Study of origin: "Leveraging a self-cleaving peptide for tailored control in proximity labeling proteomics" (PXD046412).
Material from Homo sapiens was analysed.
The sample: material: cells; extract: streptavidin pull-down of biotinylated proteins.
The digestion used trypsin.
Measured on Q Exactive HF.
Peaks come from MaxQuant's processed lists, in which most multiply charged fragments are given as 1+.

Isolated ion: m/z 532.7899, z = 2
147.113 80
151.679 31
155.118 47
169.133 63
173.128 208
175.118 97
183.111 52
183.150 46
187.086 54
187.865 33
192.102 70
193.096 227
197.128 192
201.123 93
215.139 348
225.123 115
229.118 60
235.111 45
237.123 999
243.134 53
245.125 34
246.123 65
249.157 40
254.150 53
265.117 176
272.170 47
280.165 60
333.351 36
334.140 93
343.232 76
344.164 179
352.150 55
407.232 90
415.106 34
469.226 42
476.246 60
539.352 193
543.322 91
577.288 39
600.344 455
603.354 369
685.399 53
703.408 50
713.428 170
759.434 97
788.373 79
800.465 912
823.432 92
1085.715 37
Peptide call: TYSLGSALRP (near certain, 99%)
Modified residues: none; Calculated monoisotopic mass: 1063.5662 Da; Precursor error: -0.9 ppm; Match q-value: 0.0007; Neutral mass: 1063.565 Da; Order not shown by the fragments: T1-Y2, S6-L8, R9-P10
Ions assigned: internal SL-CO at 173.128, internal SL-H2O at 183.111, internal SL at 201.123, a2+ at 237.123, b2+ at 265.117, y2+ at 272.170, b3-H2O+ at 334.140, b3+ at 352.150, y5+ at 543.322, y6+ at 600.344, y7+ at 713.428, y8+ at 800.465